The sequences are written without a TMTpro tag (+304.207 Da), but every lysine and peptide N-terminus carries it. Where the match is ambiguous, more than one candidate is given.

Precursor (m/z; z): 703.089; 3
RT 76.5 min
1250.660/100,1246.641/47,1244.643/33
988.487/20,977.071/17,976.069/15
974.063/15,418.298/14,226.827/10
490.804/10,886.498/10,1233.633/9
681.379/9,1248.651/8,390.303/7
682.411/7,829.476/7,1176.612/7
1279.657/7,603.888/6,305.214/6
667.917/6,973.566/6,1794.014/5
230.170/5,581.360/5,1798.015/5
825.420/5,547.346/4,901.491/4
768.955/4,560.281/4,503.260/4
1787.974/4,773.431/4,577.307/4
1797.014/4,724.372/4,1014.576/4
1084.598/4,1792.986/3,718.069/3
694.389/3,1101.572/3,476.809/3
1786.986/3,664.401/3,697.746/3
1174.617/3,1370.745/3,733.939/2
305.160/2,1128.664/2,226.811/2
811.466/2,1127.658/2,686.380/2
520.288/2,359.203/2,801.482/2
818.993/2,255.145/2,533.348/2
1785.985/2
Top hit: KNEILQMAVLSPR, probable
Mods: only the fixed ones
Bond coverage: 7 of 12
Species: Bdellovibrio bacteriovorus
Observed mass: 2106.245 Da
Ions assigned:
255.145	y2-NH3
305.214	intact tag
359.203	y3
490.804	b3^2+
547.346	b4^2+
603.888	b5^2+
667.917	b6^2+
768.955	b8^2+
773.431	y7
901.491	y8
1014.576	y9
1127.658	y10
1128.664	y10 isotope
1370.745	y12
Likely also present: IYTFGPTFR (2+, m/z 703.39): y4 520.288, y5 577.307, b2 581.360, b3 682.411, y6 724.372, y7 825.420, b4 829.476, b5 886.498, y8 988.487, b7 1084.598

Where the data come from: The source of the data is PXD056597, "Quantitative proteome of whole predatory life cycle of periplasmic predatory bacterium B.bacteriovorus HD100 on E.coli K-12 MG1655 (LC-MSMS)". The specimen is from Bdellovibrio bacteriovorus HD100. enzyme=trypsin. MS/MS acquired on Orbitrap Fusion Lumos.